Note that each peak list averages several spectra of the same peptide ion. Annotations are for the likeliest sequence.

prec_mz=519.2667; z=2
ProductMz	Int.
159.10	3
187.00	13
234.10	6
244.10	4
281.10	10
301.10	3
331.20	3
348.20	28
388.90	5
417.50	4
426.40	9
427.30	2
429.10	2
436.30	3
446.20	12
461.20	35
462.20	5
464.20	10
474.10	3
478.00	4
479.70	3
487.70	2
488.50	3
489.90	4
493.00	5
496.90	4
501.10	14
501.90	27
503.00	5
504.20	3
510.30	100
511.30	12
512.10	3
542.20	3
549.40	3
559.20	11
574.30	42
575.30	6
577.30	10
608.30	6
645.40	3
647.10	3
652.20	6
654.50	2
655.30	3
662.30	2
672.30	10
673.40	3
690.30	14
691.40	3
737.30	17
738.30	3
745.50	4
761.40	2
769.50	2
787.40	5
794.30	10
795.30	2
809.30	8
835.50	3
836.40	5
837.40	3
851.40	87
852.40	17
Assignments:
- 159.10: a_2
- 187.00: b_2
- 234.10: y_2
- 244.10: b_3
- 301.10: b_4
- 331.20: y_3-NH3
- 348.20: y_3
- 426.40: y_8^2
- 446.20: b_5-H2O
- 461.20: y_4
- 462.20: y_4+i
- 464.20: b_5
- 510.30: p-H2O^2
- 559.20: b_6-H2O
- 574.30: y_5
- 575.30: y_5+i
- 577.30: b_6
- 662.30: a_7
- 672.30: b_7-H2O
- 673.40: b_7-H2O+i
- 690.30: b_7
- 691.40: b_7+i
- 737.30: y_6
- 738.30: y_6+i
- 787.40: b_8-NH3
- 794.30: y_7
- 795.30: y_7+i
- 851.40: y_8
- 852.40: y_8+i
ID: GEGGYLLNSK 99%
Modifications: none
Chemical formula: C45H72N12O16
Calculated monoisotopic mass: 1036.5189 Da
Explained intensity: 73%
Taxon: Schizosaccharomyces pombe
Order not fixed by the main ion series: G1-E2, S9-K10

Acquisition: Species sampled: Schizosaccharomyces pombe. Tandem mass spectra were obtained by CID. Fragment masses are of low resolution, good to about 0.5 m/z.